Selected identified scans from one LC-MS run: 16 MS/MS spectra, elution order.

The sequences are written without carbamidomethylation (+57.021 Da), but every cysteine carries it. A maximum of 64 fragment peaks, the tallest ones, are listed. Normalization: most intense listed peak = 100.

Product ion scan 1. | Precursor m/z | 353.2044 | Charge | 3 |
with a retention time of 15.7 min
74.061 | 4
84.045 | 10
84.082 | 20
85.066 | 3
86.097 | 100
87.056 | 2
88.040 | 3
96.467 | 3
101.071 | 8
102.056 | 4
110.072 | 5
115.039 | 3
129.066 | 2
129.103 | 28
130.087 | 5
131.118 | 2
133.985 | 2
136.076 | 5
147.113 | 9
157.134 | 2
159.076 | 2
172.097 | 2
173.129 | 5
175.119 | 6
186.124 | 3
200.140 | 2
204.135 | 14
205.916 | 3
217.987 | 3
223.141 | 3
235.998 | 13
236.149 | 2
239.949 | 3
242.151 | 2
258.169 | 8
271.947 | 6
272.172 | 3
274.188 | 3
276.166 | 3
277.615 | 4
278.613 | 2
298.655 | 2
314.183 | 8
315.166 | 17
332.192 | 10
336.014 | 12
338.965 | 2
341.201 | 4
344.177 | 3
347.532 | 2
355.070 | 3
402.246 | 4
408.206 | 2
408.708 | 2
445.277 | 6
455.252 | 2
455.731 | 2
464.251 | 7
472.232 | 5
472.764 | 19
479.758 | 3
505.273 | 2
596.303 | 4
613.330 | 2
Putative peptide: LKQENIQGK (99%)
Precursor mass error: -1.3 ppm
Bond coverage: 6 of 8
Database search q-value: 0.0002
Peak identities:
imm(L/I): 86.097
y1-H2O: 129.103
imm(K-NH3): 84.082
y8 2+: 472.764
y3-NH3: 315.166
y2: 204.135
y3: 332.192
imm(E-H2O): 84.045
y1: 147.113
y3-H2O: 314.183
imm(Q): 101.071
y8-NH3 2+: 464.251
y4: 445.277
y1-NH3: 130.087
imm(E): 102.056
b5-NH3: 596.303
y1 2+: 74.061
y2-H2O: 186.124
y4 2+: 223.141
internal IQ: 242.151
y7 2+: 408.708
b5: 613.330
parent-NH3 3+: 347.532
b5-NH3 2+: 298.655
imm(N): 87.056

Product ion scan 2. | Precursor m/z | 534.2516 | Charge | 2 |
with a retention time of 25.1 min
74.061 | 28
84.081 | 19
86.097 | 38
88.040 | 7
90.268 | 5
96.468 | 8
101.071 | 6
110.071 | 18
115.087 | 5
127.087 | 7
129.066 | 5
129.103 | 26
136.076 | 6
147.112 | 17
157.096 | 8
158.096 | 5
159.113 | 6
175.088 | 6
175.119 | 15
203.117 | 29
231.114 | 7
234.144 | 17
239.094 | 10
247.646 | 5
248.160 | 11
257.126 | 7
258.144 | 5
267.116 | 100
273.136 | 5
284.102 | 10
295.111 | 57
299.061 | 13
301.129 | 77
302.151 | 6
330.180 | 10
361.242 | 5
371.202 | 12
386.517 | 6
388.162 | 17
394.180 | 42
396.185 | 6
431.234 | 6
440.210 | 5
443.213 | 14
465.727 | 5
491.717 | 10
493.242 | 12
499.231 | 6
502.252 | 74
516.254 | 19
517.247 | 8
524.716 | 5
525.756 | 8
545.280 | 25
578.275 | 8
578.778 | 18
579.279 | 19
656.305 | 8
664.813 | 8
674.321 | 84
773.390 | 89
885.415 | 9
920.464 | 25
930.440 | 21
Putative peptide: M(+15.99)FVENQQR (99%)
Precursor mass error: +1.9 ppm
Bond coverage: 6 of 7
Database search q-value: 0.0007
Peak identities:
a2: 267.116
y6: 773.390
y5: 674.321
parent-CH4SO 2+: 502.252
b2: 295.111
b3: 394.180
y4: 545.280
y7: 920.464
y1: 175.119
b3-CH4SO: 330.180
y5-H2O: 656.305
b2-CH4SO: 231.114
imm(Q): 101.071
y3: 431.234

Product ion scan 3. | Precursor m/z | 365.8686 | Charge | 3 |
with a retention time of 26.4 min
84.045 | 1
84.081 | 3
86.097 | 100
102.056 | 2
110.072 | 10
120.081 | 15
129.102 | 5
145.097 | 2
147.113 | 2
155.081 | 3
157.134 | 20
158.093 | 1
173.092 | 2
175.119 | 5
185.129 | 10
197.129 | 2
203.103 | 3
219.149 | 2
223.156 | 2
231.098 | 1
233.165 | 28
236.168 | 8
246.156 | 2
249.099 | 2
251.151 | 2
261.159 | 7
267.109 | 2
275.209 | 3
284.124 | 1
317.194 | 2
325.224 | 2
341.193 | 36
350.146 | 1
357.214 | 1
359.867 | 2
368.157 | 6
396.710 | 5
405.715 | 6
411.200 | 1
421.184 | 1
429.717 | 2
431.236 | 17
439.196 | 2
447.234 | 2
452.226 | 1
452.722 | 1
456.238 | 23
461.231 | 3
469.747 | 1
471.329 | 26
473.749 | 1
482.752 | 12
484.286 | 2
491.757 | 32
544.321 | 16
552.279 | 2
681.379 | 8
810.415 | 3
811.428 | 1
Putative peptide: LATEHINAAR (99%)
Precursor mass error: +0.7 ppm
Bond coverage: 9 of 9
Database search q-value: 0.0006
Peak identities:
imm(L/I): 86.097
y6 2+: 341.193
y9 2+: 491.757
y8 2+: 456.238
a2: 157.134
y4: 431.236
y5: 544.321
y9-H2O 2+: 482.752
imm(H): 110.072
b2: 185.129
y6: 681.379
y7 2+: 405.715
internal TEH: 368.157
y1: 175.119
y7-H2O 2+: 396.710
internal TE-CO: 203.103
y7: 810.415
internal AT-H2O: 155.081
internal AT: 173.092
b5: 552.279
y8-H2O 2+: 447.234
internal EH: 267.109
y3: 317.194
imm(E): 102.056
internal AT-CO: 145.097
internal HI: 251.151
internal ATEH: 439.196
parent-H2O 3+: 359.867
internal EH-H2O: 249.099
y2: 246.156
internal HI-CO: 223.156
internal TE: 231.098
internal TEH-H2O: 350.146
imm(E-H2O): 84.045
y1-NH3: 158.093

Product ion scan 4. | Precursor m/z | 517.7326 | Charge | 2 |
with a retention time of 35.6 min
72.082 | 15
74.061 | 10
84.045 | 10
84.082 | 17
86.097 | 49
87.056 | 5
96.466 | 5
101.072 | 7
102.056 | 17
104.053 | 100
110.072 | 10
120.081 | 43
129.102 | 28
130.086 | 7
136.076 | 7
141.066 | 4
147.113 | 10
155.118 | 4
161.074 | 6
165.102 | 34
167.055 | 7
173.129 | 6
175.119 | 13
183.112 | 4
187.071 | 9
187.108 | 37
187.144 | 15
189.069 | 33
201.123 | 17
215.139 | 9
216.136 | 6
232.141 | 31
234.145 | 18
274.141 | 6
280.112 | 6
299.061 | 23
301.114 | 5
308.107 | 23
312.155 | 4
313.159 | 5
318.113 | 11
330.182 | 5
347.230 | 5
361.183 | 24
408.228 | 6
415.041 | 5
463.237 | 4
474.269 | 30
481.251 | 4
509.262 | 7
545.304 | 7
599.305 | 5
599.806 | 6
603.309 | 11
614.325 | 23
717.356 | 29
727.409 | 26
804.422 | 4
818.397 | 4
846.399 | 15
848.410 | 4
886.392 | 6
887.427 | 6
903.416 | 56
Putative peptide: MGENELEGR (99%)
Precursor mass error: +0.8 ppm
Bond coverage: 8 of 8
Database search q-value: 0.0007
Peak identities:
imm(M): 104.053
y8: 903.416
imm(L/I): 86.097
b2: 189.069
y2: 232.141
y4: 474.269
y6: 717.356
y3: 361.183
imm(E): 102.056
y7: 846.399
y1: 175.119
b3: 318.113
y5: 603.309
imm(E-H2O): 84.045
internal GE: 187.071
a2: 161.074
y8-NH3: 886.392
imm(N): 87.056
internal GEN: 301.114

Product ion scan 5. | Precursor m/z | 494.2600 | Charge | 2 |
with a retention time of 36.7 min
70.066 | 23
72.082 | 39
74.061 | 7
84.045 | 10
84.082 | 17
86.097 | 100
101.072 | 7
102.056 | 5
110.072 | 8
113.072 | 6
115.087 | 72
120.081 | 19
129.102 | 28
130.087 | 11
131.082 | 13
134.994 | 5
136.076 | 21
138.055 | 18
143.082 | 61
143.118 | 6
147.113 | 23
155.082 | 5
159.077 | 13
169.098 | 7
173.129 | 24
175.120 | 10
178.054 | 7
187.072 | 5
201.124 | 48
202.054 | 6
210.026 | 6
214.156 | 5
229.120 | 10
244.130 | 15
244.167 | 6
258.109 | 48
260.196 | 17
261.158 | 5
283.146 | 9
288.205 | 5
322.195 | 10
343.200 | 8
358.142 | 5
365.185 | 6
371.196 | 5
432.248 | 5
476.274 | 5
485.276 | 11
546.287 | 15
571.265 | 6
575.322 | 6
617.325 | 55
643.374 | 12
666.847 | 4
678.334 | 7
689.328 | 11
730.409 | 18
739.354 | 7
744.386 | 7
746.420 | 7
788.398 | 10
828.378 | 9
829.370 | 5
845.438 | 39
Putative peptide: AADIANGDLK (99%)
Precursor mass error: +2.2 ppm
Bond coverage: 7 of 9
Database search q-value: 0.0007
Peak identities:
imm(L/I): 86.097
a2: 115.087
b2: 143.082
y6: 617.325
b3: 258.109
internal DI-CO: 201.124
y8: 845.438
y1-H2O: 129.102
y1: 147.113
y7: 730.409
y2: 260.196
imm(K-NH3): 84.082
y5: 546.287
internal AD-CO: 159.077
y1-NH3: 130.087
internal DI: 229.120
a4: 343.200
b4: 371.196
internal AD: 187.072
y4: 432.248

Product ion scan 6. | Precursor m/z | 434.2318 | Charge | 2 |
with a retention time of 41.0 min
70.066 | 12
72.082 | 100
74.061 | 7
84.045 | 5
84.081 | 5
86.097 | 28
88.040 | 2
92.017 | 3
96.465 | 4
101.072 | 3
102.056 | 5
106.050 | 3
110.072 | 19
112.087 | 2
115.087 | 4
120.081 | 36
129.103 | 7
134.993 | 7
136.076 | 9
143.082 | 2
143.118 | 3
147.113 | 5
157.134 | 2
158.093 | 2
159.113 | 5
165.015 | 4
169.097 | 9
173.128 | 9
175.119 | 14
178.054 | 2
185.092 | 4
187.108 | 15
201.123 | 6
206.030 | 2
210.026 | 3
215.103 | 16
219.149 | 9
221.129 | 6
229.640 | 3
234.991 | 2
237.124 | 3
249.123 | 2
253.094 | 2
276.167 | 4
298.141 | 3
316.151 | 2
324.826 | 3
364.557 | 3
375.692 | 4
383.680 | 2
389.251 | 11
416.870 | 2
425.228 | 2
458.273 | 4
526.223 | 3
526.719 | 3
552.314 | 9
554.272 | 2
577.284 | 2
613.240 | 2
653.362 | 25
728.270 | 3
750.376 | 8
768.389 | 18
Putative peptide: VDTYLTR (99%)
Precursor mass error: -0.8 ppm
Bond coverage: 6 of 6
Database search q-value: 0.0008
Peak identities:
imm(V): 72.082
imm(L/I): 86.097
y5: 653.362
y6: 768.389
b2: 215.103
a2: 187.108
y1: 175.119
y3: 389.251
imm(Y): 136.076
y4: 552.314
y6-H2O: 750.376
imm(T): 74.061
y2: 276.167
y6-H2O 2+: 375.692
b3-H2O: 298.141
imm(D): 88.040
y1-NH3: 158.093
b3: 316.151
parent-H2O 2+: 425.228
imm(R-NH3): 112.087

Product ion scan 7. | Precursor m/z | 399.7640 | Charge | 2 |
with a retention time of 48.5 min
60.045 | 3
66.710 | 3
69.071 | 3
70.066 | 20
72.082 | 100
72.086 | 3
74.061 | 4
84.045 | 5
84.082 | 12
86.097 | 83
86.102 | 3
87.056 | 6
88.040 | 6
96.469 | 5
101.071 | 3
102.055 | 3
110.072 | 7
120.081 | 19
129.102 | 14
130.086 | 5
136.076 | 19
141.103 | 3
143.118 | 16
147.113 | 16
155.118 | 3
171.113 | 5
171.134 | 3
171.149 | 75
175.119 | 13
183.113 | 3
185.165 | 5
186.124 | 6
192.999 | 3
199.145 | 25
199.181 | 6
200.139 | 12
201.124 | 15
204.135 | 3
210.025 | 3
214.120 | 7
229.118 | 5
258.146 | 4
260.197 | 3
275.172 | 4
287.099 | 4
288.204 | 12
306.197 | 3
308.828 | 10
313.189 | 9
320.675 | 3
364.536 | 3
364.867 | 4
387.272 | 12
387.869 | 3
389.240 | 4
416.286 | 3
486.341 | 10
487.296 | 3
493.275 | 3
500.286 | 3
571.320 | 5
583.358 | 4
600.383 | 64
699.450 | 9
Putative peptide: VVNVVIR (99%)
Precursor mass error: +1.4 ppm
Bond coverage: 6 of 6
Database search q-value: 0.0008
Peak identities:
imm(V): 72.082
imm(L/I): 86.097
a2: 171.149
y5: 600.383
b2: 199.145
y1: 175.119
y3: 387.272
y2: 288.204
y4: 486.341
y6: 699.450
b3: 313.189
internal VN: 214.120
imm(N): 87.056
internal VN-CO: 186.124
y5-NH3: 583.358

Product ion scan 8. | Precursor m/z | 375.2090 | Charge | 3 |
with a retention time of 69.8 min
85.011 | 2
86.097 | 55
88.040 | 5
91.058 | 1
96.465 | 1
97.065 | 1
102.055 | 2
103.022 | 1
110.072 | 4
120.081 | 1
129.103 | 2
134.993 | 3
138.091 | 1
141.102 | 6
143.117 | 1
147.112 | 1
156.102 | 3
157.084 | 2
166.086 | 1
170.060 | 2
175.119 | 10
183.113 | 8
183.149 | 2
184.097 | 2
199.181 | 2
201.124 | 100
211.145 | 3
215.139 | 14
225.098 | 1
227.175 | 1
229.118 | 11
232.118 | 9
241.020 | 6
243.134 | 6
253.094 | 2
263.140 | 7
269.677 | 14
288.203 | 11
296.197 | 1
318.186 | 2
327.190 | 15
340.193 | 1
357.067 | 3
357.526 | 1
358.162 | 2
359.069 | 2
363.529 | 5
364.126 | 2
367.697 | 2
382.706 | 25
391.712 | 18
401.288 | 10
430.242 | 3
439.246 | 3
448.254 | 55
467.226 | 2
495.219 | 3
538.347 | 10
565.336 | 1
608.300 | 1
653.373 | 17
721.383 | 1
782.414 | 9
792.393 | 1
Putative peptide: DLLEDHIIR (99%)
Precursor mass error: +1.6 ppm
Bond coverage: 7 of 8
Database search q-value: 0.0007
Peak identities:
a2: 201.124
imm(L/I): 86.097
y7 2+: 448.254
y6-H2O 2+: 382.706
y6 2+: 391.712
y5: 653.373
y5 2+: 327.190
y4 2+: 269.677
internal LE-CO: 215.139
b2: 229.118
y2: 288.203
y3: 401.288
y4: 538.347
y1: 175.119
y6: 782.414
internal LE: 243.134
a1: 88.040
imm(H): 110.072
y7-H2O 2+: 439.246
internal LEDH: 495.219
internal DH: 253.094
y5-H2O 2+: 318.186
internal LL-CO: 199.181
imm(E): 102.055
internal LED: 358.162
internal DH-CO: 225.098
internal LL: 227.175

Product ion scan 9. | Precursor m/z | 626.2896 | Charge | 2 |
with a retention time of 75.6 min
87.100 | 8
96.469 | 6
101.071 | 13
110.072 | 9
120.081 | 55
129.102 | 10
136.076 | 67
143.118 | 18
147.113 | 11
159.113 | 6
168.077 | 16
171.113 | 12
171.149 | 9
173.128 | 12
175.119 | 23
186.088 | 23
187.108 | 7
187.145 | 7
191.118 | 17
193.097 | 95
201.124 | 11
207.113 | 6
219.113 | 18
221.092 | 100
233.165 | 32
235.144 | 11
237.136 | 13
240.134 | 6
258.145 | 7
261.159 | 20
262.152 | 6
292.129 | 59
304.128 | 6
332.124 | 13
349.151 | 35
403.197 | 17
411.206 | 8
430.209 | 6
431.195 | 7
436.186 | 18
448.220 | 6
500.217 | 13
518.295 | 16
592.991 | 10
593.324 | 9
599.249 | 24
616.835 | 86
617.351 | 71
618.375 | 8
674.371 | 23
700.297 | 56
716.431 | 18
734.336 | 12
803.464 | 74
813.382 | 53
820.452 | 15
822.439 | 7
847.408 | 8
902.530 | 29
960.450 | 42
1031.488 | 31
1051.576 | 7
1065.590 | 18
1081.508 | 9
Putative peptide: GYAFLTYCEK (99%)
Precursor mass error: +0.4 ppm
Bond coverage: 7 of 9
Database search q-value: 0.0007
Peak identities:
b2: 221.092
a2: 193.097
imm(Y): 136.076
b3: 292.129
y5: 700.297
imm(F): 120.081
y6: 813.382
y7: 960.450
internal FL-CO: 233.165
y8: 1031.488
y4: 599.249
internal FL: 261.159
y3: 436.186
internal AF: 219.113
internal AF-CO: 191.118
y1: 147.113
y1-H2O: 129.102
y2-H2O: 258.145
Likely also present: QGYVSVVETLR (2+, m/z 625.84): y1 175.119, b2 186.088, b3 349.151, b4 448.220, y4 518.295, y6 716.431, y7 803.464, y8 902.530, y9 1065.590

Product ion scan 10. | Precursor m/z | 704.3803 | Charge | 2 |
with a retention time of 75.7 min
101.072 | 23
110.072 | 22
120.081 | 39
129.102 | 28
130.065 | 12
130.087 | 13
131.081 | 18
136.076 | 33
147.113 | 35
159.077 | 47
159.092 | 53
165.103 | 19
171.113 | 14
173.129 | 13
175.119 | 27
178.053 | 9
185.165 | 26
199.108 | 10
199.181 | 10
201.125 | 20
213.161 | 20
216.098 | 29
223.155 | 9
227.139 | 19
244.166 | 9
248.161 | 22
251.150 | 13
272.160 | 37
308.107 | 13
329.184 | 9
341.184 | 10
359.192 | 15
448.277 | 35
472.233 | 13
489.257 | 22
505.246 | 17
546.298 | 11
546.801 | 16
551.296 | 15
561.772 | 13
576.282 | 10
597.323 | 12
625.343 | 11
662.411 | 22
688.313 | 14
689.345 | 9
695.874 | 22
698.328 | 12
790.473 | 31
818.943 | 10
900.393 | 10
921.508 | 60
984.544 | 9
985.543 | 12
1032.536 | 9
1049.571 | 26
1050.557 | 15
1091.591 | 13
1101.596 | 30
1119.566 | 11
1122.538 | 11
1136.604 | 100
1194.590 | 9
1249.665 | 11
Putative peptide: SAISQMQTLSLTK (99%)
Precursor mass error: +1.5 ppm
Bond coverage: 9 of 12
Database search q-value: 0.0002
Peak identities:
y10: 1136.604
y8: 921.508
b2: 159.077
b3: 272.160
y4: 448.277
y1: 147.113
y7: 790.473
internal SQ: 216.098
y1-H2O: 129.102
y9: 1049.571
imm(Q): 101.072
parent-NH3 2+: 695.874
y2: 248.161
y6: 662.411
internal IS: 201.125
a2: 131.081
b4: 359.192
internal IS-CO: 173.129
y1-NH3: 130.087
y11: 1249.665
y10-NH3: 1119.566
y11 2+: 625.343
b4-H2O: 341.184
a3: 244.166
y9-NH3: 1032.536
internal ISQ: 329.184

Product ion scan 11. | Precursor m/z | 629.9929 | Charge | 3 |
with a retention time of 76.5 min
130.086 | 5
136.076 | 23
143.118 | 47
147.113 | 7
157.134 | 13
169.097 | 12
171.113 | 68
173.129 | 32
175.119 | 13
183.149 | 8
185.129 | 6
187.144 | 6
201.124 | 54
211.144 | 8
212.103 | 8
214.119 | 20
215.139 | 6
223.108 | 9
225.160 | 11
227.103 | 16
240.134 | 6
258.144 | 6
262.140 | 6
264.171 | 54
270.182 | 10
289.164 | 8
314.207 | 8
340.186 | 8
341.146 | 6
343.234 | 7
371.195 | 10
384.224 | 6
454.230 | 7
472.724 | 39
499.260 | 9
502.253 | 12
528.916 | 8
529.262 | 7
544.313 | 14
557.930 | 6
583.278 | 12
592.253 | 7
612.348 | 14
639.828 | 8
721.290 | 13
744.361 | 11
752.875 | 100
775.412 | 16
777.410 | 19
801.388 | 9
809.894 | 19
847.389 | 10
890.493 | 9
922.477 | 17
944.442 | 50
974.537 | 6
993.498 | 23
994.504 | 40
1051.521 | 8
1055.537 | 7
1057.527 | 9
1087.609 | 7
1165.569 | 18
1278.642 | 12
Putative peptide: VAVNPELNEFYLQSHK (99%)
Precursor mass error: +2.2 ppm
Bond coverage: 11 of 15
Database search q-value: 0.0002
Peak identities:
y12 2+: 752.875
b2: 171.113
a2: 143.118
imm(Y): 136.076
y13 2+: 809.894
y9: 1165.569
y7: 922.477
y6: 775.412
y5: 612.348
y10: 1278.642
y9 2+: 583.278
y12-NH3 2+: 744.361
b3: 270.182
y4: 499.260
y13-NH3 2+: 801.388
y10 2+: 639.828
y8: 1051.521
internal PEL: 340.186
y1: 147.113
internal NPEL: 454.230
internal NPE: 341.146
b4: 384.224
y1-NH3: 130.086

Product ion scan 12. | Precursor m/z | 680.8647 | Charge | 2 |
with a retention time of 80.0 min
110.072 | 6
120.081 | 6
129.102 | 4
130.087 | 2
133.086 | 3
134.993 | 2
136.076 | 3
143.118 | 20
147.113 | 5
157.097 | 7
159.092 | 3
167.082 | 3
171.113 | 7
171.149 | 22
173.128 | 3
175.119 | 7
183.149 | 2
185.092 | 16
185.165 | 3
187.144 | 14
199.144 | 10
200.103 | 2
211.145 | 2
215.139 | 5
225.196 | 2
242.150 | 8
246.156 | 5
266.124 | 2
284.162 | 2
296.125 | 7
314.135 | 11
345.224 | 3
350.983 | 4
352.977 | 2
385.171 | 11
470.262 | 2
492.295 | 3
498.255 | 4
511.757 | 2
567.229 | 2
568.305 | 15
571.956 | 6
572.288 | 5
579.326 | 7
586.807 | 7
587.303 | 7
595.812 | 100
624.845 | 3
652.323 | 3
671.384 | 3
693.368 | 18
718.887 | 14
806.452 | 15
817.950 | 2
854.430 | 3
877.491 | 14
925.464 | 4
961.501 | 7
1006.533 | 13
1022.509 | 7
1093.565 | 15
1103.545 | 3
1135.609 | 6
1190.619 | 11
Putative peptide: GIPSEALNSFVAR (99%)
Precursor mass error: +0.1 ppm
Bond coverage: 11 of 12
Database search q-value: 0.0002
Peak identities:
y11 2+: 595.812
a2: 143.118
y6: 693.368
internal PS: 185.092
y7: 806.452
y10: 1093.565
y8: 877.491
y9: 1006.533
internal PSEA: 385.171
y11: 1190.619
internal PSE: 314.135
internal PS-CO: 157.097
b2: 171.113
y1: 175.119
internal PSE-H2O: 296.125
y5: 579.326
y11-NH3 2+: 587.303
y11-H2O 2+: 586.807
imm(F): 120.081
y2: 246.156
internal PSEAL: 498.255
internal PS-H2O: 167.082
y4: 492.295
y3: 345.224
internal IP-CO: 183.149
internal IP: 211.145

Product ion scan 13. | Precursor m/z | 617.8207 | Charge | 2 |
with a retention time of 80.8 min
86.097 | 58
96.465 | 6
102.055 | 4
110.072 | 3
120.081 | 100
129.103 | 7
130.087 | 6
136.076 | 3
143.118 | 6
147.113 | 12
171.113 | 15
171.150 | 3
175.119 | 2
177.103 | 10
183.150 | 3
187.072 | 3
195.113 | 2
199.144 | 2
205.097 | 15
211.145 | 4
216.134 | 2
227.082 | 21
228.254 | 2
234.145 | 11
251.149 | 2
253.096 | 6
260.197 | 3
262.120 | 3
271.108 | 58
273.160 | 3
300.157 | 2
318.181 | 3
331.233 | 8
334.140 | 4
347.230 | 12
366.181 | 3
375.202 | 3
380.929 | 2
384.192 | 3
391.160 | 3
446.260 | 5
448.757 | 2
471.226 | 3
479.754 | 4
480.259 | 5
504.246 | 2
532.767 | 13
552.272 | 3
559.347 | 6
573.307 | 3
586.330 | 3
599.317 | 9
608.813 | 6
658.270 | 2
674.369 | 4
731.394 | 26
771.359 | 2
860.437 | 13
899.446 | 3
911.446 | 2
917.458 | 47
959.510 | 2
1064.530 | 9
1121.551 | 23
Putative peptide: LGFGEGDLDALK (99%)
Precursor mass error: +2.2 ppm
Bond coverage: 11 of 11
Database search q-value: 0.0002
Peak identities:
imm(F): 120.081
imm(L/I): 86.097
y9: 917.458
y7: 731.394
y11: 1121.551
b2: 171.113
internal GF: 205.097
y10 2+: 532.767
y8: 860.437
y1: 147.113
internal GF-CO: 177.103
y10: 1064.530
y3: 331.233
y1-H2O: 129.103
parent-H2O 2+: 608.813
y5: 559.347
y1-NH3: 130.087
a2: 143.118
y4: 446.260
internal FGE: 334.140
imm(E): 102.055
y6: 674.369
y2: 260.197
b4: 375.202
internal GE: 187.072
b3: 318.181
internal GFG: 262.120
y9-H2O: 899.446
y11-H2O 2+: 552.272
internal GFGE: 391.160
internal LDA: 300.157
b5: 504.246

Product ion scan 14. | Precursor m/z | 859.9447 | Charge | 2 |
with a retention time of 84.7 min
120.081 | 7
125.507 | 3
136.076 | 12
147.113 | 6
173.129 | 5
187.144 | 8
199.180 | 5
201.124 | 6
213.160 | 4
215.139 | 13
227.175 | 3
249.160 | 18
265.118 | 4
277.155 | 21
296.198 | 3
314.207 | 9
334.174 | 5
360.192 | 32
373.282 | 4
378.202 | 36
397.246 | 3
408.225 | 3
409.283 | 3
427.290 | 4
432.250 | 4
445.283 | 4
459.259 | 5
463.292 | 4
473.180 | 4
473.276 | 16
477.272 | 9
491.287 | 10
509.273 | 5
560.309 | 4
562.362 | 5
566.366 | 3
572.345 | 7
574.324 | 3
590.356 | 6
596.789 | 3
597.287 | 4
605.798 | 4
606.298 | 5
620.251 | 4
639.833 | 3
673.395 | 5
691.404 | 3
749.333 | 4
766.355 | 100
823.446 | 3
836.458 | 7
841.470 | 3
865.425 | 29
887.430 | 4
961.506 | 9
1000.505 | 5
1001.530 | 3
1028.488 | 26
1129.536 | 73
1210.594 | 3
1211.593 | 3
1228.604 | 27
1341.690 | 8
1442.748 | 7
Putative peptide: LYTLVTYVPCTNFK (99%)
Precursor mass error: -0.0 ppm
Bond coverage: 10 of 13
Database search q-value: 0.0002
Peak identities:
y6: 766.355
y9: 1129.536
b3: 378.202
b3-H2O: 360.192
y7: 865.425
y10: 1228.604
y8: 1028.488
b2: 277.155
a2: 249.160
b4-H2O: 473.276
internal TL: 215.139
imm(Y): 136.076
b4: 491.287
internal YTLV: 477.272
internal TLV: 314.207
internal TL-CO: 187.144
y11: 1341.690
y12: 1442.748
imm(F): 120.081
b5-H2O: 572.345
b7-H2O: 836.458
y1: 147.113
b5: 590.356
internal VT: 201.124
internal VT-CO: 173.129
b6-H2O: 673.395
y4: 509.273
y10-NH3 2+: 606.298
a5: 562.362
y6-NH3: 749.333
internal YT: 265.118
y10-H2O 2+: 605.798
internal PCTN: 473.180
internal LV: 213.160
internal PCTNF: 620.251
a4: 463.292
y3: 408.225
b6: 691.404
internal TLV-H2O: 296.198

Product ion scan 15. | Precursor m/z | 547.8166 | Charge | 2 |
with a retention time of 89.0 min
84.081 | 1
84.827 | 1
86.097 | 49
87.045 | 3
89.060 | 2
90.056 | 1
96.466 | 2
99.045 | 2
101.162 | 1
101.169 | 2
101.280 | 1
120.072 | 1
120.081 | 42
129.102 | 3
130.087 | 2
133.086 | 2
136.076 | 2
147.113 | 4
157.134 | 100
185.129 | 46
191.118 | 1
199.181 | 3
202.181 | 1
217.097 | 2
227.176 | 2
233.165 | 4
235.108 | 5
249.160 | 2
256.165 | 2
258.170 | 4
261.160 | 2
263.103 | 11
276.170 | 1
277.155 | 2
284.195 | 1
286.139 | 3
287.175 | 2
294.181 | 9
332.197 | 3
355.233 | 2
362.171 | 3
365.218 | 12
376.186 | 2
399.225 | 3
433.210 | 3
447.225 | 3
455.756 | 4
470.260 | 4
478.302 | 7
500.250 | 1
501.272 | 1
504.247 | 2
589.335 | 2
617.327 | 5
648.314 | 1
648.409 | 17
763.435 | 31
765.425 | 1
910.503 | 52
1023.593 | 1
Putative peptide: ALFDVALAFK (99%)
Precursor mass error: +1.3 ppm
Bond coverage: 8 of 9
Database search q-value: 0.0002
Peak identities:
a2: 157.134
y8: 910.503
imm(L/I): 86.097
b2: 185.129
imm(F): 120.081
y7: 763.435
y6: 648.409
y3: 365.218
internal FD: 263.103
y2: 294.181
y4: 478.302
b6: 617.327
internal FD-CO: 235.108
internal LF-CO: 233.165
y8 2+: 455.756
y1: 147.113
internal FDV: 362.171
internal DVAL: 399.225
internal FDVA: 433.210
b4: 447.225
internal DVA: 286.139
y1-H2O: 129.102
b3: 332.197
internal LF: 261.160
y1-NH3: 130.087
internal ALA: 256.165
internal LFD: 376.186
y2-NH3: 277.155
internal VALA: 355.233
a6: 589.335
imm(K-NH3): 84.081
y9: 1023.593
internal VAL: 284.195
y2-H2O: 276.170

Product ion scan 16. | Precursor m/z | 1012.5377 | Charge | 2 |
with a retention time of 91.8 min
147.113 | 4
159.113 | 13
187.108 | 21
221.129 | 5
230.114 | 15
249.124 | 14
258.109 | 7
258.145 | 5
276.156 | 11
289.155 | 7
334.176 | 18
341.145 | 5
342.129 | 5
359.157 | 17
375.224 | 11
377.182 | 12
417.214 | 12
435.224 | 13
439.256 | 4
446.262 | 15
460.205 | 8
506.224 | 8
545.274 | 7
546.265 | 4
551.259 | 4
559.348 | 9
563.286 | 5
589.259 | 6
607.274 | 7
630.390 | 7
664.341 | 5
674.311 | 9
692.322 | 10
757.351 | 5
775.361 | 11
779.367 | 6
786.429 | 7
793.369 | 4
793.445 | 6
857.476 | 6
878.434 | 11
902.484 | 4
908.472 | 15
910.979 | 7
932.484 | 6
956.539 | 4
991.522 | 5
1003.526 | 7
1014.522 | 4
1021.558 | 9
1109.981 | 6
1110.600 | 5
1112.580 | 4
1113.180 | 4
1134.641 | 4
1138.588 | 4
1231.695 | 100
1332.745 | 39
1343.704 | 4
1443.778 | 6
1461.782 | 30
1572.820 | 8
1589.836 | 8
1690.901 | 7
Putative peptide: SVFTQETPLLDYALAVEK (99%)
Precursor mass error: +4.7 ppm
Bond coverage: 16 of 17
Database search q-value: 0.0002
Peak identities:
y11: 1231.695
y12: 1332.745
y13: 1461.782
b2: 187.108
b3: 334.176
internal TQE: 359.157
y8: 908.472
y4: 446.262
internal TQ: 230.114
internal FT: 249.124
b4: 435.224
a2: 159.113
internal FTQ: 377.182
b4-H2O: 417.214
y3: 375.224
b7-H2O: 775.361
y2: 276.156
b6: 692.322
b6-H2O: 674.311
y5: 559.348
y9: 1021.558
y14: 1589.836
internal FTQE: 506.224
y14-NH3: 1572.820
internal TQET: 460.205
b5-H2O: 545.274
internal QE: 258.109
y14-H2O 2+: 786.429
y16-NH3 2+: 910.979
y15: 1690.901
y6: 630.390
y13-H2O: 1443.778
y7: 793.445
b5: 563.286
y2-H2O: 258.145
internal TQE-H2O: 341.145
internal FT-CO: 221.129
b7: 793.369
y10: 1134.641
y1: 147.113
internal PLLD: 439.256

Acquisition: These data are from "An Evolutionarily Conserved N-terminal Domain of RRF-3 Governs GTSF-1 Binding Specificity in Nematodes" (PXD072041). The study covers Caenorhabditis briggsae and Pristionchus pacificus. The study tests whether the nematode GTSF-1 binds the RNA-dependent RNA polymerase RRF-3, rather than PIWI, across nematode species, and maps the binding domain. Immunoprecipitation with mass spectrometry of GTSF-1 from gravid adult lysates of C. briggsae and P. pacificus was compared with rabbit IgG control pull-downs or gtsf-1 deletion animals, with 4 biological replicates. Proteolysis: trypsin. Measured on Q Exactive Plus (HCD).